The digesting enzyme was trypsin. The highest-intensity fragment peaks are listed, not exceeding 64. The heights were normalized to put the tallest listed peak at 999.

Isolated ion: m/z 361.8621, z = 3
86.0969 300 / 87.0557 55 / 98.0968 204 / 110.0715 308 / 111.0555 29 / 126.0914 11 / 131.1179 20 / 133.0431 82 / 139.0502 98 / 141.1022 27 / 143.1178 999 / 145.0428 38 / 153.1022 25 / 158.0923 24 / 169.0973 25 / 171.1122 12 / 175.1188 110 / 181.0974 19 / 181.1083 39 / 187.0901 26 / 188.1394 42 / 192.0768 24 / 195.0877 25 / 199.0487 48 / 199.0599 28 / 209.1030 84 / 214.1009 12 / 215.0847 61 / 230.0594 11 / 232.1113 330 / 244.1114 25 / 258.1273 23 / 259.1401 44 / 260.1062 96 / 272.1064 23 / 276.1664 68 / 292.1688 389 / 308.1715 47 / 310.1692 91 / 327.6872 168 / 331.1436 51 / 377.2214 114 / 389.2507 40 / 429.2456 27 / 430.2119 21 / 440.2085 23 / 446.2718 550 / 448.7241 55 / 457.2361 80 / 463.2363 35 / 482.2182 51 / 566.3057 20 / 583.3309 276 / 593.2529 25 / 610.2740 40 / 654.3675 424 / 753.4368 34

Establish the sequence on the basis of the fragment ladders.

The neutral mass of the precursor (m/z 361.8621, 3+) is 1082.564 Da.

We read the y series from the C-terminus, starting from water plus a proton (19.018):
y1 175.1188: +156.1010 = R
y2 276.1664: +101.0476 = T
y3 389.2507: +113.0843 = L/I
y4 446.2718: +57.0211 = G
y5 583.3309: +137.0591 = H
y6 654.3675: +71.0366 = A
y7 753.4368: +99.0693 = V
MH+ - last y ion: 330.13 = an open gap

Reading the b ions from the N-terminus, with a proton (1.007) as the start:
b1 171.1122: +170.1049 = L/I with the terminal +57.02
b2 331.1436: +160.0314 = C(+57.02)
b3 430.2119: +99.0683 = V

The spectrum is assigned to [+57.0215]-LC[+57.0215]VAHGITR, calculated mass 1082.565 Da. The mass differences alone cannot distinguish L from I.

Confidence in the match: 90%
Fragment ions:
86.0969,imm(L/I)
110.0715,imm(H)
133.0431,imm(C(cam))
143.1178,a1
158.0923,y1-NH3
171.1122,b1
175.1188,y1
181.1083,int(AH-CO)
195.0877,int(HG)
209.1030,int(AH)
232.1113,int(C[+57.0215]V-CO)
259.1401,y2-NH3
260.1062,int(C[+57.0215]V)
276.1664,y2
292.1688,y5²⁺
308.1715,int(VAH)
327.6872,y6²⁺
331.1436,b2
377.2214,y7²⁺
389.2507,y3
429.2456,y4-NH3
430.2119,b3
446.2718,y4
448.7241,y8-NH3²⁺
457.2361,y8²⁺
566.3057,y5-NH3
583.3309,y5
654.3675,y6
753.4368,y7